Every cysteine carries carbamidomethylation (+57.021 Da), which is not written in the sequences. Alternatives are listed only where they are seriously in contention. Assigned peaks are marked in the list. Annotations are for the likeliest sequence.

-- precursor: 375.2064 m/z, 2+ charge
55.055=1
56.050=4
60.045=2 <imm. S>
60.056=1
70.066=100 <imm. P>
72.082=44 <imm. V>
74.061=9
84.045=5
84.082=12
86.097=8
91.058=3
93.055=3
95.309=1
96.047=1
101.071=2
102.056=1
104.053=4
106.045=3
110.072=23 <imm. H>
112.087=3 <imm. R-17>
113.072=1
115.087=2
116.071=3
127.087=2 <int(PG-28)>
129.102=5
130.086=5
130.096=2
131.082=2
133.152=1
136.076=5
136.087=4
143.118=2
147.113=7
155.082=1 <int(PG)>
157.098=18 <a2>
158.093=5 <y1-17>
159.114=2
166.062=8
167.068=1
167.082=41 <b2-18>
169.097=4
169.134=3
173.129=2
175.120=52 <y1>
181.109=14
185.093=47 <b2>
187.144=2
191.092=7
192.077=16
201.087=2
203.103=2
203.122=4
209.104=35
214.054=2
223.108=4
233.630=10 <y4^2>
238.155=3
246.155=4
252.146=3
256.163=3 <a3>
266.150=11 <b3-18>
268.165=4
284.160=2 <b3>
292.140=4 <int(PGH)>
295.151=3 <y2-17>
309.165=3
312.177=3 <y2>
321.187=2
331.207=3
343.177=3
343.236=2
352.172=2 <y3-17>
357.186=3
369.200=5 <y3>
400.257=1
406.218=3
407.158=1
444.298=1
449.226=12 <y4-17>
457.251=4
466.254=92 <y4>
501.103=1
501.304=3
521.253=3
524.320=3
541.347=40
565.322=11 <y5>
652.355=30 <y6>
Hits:
1. PSVPGHR: 99%
Modified residues: none
Formula: C32H52N12O9
Monoisotopic mass: 748.3980 Da
Share of listed intensity explained: 64%
Organism: Streptomyces rimosus
Order taken from the database: none

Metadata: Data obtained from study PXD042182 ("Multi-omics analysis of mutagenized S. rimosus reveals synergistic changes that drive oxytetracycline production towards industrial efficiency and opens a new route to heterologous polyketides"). The sample was prepared from Streptomyces rimosus subsp. rimosus. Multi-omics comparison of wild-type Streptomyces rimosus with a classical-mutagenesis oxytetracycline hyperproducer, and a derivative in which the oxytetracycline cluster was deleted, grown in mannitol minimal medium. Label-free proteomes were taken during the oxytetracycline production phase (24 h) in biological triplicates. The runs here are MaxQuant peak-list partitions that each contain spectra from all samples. Sample details: material: cells. Digestion of the proteins employed trypsin. The mass spectrometer used for acquisition was Q Exactive HF. The peak lists were processed by MaxQuant, which moves fragments of known charge to their 1+ m/z.